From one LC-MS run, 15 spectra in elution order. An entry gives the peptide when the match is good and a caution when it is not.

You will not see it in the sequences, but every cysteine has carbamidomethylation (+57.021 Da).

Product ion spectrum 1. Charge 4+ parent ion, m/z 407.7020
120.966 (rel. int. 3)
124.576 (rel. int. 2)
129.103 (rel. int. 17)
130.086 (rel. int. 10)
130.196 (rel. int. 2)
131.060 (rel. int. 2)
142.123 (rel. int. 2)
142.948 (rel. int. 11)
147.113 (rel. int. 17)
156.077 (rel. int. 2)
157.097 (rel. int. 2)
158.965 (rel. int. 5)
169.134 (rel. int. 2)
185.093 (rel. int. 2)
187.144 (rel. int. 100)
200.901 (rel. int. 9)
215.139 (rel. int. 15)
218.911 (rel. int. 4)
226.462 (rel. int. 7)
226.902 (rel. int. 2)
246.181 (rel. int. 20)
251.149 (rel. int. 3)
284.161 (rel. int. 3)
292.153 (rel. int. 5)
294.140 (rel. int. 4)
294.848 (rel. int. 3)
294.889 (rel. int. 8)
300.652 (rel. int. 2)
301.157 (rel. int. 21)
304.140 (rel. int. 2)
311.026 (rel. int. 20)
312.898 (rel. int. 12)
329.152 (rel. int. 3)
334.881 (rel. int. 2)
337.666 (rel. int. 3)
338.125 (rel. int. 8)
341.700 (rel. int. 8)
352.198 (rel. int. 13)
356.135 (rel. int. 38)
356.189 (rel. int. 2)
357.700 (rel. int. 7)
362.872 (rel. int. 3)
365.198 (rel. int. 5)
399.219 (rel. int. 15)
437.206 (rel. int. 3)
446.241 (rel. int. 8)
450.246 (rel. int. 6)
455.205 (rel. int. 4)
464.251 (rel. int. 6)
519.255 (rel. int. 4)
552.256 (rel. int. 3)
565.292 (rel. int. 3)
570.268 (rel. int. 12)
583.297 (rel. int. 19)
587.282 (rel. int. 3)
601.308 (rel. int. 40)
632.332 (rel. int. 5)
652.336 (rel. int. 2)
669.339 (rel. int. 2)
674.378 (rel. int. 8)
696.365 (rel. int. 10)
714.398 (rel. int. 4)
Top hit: no peptide assigned

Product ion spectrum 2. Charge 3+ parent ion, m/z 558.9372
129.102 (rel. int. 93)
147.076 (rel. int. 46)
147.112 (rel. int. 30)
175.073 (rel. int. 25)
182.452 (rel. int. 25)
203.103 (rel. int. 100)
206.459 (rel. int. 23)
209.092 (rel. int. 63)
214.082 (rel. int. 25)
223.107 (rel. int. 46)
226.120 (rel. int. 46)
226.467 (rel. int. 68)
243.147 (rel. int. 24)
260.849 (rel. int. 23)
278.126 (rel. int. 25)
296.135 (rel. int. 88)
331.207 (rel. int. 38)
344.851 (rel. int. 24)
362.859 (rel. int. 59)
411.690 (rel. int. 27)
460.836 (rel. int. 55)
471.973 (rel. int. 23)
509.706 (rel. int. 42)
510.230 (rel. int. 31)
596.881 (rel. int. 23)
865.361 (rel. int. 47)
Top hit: no reliable match

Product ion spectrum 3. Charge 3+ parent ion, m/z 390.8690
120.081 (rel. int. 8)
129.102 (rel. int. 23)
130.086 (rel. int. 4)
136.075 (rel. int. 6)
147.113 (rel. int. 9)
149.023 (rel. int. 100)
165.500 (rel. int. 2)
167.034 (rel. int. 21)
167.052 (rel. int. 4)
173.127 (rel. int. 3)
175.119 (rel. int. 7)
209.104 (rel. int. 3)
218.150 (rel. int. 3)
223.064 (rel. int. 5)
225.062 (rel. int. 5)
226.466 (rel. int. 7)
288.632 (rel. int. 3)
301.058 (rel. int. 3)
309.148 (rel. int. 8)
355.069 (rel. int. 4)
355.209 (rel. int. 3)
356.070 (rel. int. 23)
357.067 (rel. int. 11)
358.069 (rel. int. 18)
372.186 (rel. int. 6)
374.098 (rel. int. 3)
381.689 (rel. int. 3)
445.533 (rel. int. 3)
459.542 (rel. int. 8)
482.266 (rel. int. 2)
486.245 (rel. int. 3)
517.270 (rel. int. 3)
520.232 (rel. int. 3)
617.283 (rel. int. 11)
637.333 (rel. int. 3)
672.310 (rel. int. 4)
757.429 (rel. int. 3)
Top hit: KLADADAMHAK
Match confidence: 0.90
Ion assignments: 129.102 is y1-H2O, 130.086 is y1-NH3, 147.113 is y1, 218.150 is y2, 355.209 is y3, 486.245 is y4, 672.310 is y6

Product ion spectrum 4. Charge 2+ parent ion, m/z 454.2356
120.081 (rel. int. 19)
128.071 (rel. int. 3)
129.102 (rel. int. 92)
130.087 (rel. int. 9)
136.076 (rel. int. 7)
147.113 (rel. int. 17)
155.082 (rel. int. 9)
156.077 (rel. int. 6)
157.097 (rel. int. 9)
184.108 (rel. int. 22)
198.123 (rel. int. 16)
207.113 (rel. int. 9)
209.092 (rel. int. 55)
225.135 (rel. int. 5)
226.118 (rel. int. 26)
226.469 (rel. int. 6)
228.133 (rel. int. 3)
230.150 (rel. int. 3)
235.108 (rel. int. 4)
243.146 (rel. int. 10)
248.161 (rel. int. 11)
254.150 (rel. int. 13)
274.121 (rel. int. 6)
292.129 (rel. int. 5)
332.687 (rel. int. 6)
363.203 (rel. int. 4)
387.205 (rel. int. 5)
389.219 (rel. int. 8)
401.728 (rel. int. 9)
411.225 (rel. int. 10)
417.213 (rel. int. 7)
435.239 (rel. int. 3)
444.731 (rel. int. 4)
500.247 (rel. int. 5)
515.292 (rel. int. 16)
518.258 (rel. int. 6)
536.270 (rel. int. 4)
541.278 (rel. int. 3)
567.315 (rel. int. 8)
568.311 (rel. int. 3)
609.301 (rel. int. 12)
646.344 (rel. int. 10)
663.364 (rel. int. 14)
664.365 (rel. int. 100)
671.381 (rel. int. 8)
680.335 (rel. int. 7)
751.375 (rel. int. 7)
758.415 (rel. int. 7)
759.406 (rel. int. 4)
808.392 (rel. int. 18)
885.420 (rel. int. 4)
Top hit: unidentified

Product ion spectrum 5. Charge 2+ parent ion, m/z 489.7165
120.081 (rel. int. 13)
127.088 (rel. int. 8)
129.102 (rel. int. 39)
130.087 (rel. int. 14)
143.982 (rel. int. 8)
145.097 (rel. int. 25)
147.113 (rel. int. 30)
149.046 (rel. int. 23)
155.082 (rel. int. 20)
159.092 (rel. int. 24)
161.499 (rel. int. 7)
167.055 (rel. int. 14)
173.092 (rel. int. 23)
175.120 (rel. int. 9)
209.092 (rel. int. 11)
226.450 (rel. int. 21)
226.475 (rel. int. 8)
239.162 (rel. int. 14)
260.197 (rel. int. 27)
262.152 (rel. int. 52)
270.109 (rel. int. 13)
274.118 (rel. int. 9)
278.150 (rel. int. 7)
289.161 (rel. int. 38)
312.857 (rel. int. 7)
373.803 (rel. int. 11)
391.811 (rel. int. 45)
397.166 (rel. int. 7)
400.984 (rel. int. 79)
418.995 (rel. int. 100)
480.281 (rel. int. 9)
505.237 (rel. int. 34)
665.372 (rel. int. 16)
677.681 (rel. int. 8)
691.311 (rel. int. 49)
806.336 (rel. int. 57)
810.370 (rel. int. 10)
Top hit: ATDWTDNR
Match confidence: 0.90
Ion assignments: 145.097 is a2, 155.082 is b2-H2O, 159.092 is immonium W, 173.092 is b2, 175.120 is y1, 270.109 is b3-H2O, 289.161 is y2, 505.237 is y4, 691.311 is y5, 806.336 is y6

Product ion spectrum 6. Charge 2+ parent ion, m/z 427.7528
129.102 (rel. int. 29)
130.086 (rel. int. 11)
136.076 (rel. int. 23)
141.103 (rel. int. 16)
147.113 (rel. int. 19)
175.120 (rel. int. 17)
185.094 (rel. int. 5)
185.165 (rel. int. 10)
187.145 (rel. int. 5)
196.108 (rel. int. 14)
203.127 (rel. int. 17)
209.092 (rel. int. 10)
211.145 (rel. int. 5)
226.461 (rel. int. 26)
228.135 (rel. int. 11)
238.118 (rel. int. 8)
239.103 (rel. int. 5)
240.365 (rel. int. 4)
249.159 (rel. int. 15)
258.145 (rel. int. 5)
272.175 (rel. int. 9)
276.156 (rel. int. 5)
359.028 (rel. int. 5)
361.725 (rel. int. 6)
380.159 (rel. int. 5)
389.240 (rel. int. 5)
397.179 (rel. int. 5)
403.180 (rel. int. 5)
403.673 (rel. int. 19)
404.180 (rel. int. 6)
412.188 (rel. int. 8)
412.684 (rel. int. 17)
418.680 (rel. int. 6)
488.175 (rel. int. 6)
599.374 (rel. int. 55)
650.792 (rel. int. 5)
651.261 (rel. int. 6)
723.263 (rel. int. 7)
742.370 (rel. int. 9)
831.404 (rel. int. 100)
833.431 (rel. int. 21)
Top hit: unknown

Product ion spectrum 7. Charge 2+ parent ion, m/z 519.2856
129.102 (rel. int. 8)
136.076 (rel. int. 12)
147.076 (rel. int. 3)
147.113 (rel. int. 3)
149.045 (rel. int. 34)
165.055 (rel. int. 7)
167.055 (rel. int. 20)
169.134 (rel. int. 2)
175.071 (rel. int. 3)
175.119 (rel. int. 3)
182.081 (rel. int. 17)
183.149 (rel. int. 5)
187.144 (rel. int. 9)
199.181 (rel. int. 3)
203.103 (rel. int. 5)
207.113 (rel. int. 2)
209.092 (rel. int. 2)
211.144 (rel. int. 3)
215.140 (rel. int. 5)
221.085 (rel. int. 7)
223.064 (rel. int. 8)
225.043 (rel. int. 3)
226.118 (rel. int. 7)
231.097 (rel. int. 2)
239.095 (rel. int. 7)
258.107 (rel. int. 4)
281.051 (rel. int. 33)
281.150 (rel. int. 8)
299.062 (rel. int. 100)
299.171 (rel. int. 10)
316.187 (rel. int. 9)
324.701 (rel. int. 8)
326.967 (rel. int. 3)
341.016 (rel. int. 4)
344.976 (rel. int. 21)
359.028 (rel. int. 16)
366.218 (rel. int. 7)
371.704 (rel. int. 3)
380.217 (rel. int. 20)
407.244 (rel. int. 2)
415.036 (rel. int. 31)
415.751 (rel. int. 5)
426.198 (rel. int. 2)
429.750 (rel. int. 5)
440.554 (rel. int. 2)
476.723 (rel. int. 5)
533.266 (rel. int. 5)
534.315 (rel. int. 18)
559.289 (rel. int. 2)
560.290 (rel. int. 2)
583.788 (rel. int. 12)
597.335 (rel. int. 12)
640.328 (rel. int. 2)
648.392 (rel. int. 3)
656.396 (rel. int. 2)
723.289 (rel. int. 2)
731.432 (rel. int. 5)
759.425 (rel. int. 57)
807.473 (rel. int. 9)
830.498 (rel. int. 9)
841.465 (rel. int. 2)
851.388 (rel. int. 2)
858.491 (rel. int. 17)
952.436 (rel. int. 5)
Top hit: unknown

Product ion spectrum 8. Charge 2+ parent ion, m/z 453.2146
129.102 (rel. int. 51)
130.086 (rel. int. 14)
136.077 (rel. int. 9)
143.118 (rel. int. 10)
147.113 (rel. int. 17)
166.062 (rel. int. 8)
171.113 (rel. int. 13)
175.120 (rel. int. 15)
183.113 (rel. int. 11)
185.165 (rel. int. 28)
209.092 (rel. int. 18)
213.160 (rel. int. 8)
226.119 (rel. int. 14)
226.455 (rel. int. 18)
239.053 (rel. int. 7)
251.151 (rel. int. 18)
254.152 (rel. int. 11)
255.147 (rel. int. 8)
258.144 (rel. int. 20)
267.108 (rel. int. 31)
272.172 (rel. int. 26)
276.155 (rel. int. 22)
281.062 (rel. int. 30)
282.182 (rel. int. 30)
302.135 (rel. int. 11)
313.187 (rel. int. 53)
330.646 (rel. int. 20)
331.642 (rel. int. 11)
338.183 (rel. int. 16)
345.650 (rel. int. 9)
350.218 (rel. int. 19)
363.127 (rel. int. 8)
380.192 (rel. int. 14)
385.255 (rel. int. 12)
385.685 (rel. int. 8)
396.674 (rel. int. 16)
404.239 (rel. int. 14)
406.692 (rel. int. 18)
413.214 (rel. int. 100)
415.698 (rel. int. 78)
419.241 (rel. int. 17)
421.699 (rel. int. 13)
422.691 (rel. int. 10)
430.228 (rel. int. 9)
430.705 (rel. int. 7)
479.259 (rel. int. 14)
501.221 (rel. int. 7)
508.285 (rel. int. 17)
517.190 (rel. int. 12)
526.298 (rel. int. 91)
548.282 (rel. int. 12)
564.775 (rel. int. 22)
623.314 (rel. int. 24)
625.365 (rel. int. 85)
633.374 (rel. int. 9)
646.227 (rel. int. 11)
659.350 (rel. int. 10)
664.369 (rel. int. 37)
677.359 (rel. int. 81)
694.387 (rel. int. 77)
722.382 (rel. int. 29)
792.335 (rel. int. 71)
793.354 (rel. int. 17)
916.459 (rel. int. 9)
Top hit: unassigned

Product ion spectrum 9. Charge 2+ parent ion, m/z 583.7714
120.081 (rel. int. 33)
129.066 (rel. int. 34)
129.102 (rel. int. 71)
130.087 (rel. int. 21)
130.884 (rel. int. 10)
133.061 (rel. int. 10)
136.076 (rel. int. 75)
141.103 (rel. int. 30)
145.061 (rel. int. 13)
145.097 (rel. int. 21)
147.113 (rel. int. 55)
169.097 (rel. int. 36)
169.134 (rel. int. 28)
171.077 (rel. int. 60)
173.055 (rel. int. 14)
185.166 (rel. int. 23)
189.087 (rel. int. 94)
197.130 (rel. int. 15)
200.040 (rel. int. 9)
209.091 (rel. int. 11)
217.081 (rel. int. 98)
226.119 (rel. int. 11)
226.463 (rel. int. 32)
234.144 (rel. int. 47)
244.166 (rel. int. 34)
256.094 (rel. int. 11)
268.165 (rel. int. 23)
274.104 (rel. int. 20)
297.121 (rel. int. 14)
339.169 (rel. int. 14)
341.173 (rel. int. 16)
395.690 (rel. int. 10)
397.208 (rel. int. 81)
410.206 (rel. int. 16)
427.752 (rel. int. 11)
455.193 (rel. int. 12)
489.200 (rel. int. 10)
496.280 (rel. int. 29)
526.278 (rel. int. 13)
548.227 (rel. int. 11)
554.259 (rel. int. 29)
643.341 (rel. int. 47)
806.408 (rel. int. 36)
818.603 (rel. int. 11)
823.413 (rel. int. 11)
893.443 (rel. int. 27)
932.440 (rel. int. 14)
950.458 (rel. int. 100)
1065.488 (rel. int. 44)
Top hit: ESGSPAQEFSK
Match confidence: 0.80
Runners-up: anything else (0.20)
Ion assignments: 120.081 is immonium F, 129.102 is y1-H2O, 130.087 is y1-NH3, 147.113 is y1, 189.087 is a2, 217.081 is b2, 234.144 is y2, 256.094 is b3-H2O, 274.104 is b3, 806.408 is y7, 893.443 is y8, 932.440 is y9-H2O, 950.458 is y9

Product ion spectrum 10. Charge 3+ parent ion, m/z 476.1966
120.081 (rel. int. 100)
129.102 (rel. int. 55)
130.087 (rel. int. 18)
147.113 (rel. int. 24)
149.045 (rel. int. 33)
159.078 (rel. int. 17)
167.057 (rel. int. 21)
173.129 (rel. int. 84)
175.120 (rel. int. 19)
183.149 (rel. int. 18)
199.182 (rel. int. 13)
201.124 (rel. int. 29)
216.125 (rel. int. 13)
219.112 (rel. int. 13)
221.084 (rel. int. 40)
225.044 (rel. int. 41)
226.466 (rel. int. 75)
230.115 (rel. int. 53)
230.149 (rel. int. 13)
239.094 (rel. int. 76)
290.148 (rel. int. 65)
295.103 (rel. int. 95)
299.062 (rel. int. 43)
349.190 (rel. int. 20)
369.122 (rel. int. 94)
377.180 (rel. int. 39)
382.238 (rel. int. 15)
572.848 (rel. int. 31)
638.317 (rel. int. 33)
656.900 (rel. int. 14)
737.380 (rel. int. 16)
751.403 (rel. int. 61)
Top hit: no reliable match

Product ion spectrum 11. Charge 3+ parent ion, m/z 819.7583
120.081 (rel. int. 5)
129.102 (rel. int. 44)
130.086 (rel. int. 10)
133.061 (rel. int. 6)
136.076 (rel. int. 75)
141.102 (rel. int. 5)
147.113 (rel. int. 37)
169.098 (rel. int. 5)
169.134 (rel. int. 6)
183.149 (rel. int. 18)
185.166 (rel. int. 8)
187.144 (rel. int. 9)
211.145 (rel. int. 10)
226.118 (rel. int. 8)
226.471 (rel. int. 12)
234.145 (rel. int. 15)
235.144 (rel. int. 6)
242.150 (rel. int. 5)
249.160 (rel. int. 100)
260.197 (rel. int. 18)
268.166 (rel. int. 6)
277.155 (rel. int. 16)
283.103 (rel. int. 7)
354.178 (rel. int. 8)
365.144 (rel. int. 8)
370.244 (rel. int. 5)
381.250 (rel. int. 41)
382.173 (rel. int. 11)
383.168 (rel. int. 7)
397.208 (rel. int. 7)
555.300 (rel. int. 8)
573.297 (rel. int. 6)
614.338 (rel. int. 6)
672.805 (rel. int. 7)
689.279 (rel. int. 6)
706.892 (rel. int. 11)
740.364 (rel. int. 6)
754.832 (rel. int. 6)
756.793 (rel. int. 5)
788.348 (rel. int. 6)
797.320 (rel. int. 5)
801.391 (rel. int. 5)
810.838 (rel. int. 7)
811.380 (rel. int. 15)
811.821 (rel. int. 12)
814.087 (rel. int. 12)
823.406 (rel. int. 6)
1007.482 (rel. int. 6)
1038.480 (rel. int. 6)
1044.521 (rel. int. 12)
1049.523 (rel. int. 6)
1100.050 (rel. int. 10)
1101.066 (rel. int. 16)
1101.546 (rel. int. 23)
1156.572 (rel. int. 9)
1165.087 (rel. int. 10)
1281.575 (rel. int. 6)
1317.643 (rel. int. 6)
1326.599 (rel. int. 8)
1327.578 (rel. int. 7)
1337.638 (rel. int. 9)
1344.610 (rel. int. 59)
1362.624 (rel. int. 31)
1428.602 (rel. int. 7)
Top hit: KQISNLQQSISDAEQRGENALK
Match confidence: 0.90
Ion assignments: 120.081 is b2-H2O^2, 129.102 is y1-H2O, 130.086 is y1-NH3, 147.113 is y1, 260.197 is y2, 277.155 is b5-H2O^2, 370.244 is b3, 614.338 is b11^2, 814.087 is p-NH3^3, 823.406 is y15^2, 1044.521 is y19^2, 1101.066 is y20^2, 1156.572 is y21-NH3^2, 1165.087 is y21^2, 1317.643 is y12

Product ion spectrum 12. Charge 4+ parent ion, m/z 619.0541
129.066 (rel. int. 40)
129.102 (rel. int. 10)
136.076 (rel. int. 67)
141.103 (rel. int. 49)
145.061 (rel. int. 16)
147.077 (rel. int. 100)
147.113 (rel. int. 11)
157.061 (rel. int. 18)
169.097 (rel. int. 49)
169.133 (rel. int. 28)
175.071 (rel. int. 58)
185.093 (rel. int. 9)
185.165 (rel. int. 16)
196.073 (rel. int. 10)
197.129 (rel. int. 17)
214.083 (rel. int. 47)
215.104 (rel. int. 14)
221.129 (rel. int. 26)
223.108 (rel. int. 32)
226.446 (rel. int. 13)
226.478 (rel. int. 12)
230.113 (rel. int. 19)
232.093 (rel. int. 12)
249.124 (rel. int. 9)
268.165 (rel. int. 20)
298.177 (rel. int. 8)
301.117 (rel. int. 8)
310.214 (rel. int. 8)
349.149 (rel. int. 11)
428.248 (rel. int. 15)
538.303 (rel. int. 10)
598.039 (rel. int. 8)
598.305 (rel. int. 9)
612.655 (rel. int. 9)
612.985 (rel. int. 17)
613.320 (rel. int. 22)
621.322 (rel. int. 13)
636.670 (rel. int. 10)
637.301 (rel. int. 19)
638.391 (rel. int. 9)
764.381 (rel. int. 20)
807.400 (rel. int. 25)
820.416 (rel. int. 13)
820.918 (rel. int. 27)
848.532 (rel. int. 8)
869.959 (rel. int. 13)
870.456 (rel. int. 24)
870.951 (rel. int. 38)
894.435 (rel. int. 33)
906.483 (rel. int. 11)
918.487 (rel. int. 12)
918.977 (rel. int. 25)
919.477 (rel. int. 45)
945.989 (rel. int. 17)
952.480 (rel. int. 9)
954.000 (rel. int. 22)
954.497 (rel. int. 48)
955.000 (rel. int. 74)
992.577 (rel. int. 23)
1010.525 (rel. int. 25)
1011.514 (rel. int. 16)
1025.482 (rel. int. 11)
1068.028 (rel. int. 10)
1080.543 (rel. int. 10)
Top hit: no peptide assigned

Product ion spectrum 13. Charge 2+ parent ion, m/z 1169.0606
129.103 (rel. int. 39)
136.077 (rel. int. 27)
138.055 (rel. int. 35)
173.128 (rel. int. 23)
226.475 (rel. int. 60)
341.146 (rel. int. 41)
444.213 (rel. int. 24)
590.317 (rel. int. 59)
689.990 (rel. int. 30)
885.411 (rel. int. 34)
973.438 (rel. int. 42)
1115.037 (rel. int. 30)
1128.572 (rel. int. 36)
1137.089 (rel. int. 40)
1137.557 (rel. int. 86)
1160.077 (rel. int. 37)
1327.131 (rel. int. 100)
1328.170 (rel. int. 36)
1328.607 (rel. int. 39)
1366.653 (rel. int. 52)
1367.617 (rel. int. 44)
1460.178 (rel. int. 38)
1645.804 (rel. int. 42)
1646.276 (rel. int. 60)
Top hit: unassigned

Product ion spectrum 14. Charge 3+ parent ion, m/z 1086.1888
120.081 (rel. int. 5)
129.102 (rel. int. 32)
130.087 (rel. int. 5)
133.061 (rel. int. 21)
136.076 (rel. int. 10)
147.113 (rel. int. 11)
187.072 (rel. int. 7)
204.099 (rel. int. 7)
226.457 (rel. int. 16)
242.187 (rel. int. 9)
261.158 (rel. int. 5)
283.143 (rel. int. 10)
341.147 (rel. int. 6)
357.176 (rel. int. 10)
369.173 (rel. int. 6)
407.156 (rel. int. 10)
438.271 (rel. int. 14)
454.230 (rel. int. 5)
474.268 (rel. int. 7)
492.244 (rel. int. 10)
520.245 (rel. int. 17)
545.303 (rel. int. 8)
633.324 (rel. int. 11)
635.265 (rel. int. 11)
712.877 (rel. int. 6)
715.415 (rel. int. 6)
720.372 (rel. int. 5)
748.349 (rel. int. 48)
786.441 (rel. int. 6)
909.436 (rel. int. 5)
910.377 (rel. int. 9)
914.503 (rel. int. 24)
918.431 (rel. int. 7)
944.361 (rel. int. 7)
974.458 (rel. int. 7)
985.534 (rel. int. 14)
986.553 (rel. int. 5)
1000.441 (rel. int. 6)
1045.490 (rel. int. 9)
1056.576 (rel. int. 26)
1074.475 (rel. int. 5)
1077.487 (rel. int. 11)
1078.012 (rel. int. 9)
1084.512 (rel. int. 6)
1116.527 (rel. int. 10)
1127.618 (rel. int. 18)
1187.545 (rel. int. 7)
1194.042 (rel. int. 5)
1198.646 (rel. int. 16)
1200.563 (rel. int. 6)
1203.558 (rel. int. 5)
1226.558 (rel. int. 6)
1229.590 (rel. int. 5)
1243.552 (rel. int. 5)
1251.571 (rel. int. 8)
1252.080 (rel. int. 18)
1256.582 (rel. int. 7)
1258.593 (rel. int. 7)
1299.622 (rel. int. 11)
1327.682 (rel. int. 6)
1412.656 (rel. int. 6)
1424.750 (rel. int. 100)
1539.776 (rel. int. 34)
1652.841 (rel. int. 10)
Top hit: none found
Several fragments fit a peptide of similar m/z: IGGEYLDPEAAAAGAAAVAAQGAK, 2+, precursor 1086.55. Ions: 147.113 is y1, 357.176 is b4, 474.268 is y5, 545.303 is y6, 633.324 is b6, 748.349 is b7, 914.503 is y11, 1045.490 is b10, 1056.576 is y13, 1116.527 is b11, 1127.618 is y14, 1198.646 is y15, 1258.593 is b13, 1424.750 is y17, 1539.776 is y18

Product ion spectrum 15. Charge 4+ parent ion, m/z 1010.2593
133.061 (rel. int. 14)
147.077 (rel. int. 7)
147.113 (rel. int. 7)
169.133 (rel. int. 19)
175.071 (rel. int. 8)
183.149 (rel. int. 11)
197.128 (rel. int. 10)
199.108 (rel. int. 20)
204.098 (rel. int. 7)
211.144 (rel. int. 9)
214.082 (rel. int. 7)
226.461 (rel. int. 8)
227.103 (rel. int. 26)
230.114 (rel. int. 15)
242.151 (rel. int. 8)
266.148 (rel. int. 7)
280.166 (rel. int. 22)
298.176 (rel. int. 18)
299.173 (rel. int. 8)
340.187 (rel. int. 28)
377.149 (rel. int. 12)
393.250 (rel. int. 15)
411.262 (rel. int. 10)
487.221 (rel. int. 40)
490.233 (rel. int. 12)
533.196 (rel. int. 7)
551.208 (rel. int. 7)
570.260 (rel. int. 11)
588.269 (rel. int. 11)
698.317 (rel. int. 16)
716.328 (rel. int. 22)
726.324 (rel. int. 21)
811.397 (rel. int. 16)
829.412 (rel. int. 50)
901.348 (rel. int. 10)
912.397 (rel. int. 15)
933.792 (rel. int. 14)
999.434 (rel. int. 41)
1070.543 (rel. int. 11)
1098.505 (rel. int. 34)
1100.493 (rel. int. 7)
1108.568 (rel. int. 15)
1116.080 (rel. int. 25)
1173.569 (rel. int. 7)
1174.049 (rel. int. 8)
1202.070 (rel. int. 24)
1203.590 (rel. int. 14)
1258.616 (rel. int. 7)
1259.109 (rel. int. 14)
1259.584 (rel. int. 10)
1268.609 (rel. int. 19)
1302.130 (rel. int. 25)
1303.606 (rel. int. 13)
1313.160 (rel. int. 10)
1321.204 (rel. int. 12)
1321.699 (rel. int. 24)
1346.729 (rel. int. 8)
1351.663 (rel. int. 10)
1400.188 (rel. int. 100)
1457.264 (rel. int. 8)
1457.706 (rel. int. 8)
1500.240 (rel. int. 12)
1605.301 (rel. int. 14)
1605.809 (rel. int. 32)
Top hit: no confident match

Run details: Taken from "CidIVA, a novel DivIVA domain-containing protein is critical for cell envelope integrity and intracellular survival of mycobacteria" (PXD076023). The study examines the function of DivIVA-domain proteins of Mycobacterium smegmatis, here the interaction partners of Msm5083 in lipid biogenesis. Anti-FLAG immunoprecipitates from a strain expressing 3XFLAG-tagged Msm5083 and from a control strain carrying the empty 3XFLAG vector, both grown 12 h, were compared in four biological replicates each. Proteins were proteolysed with trypsin. The instrument was orbitrap, and the fragmentation method was HCD.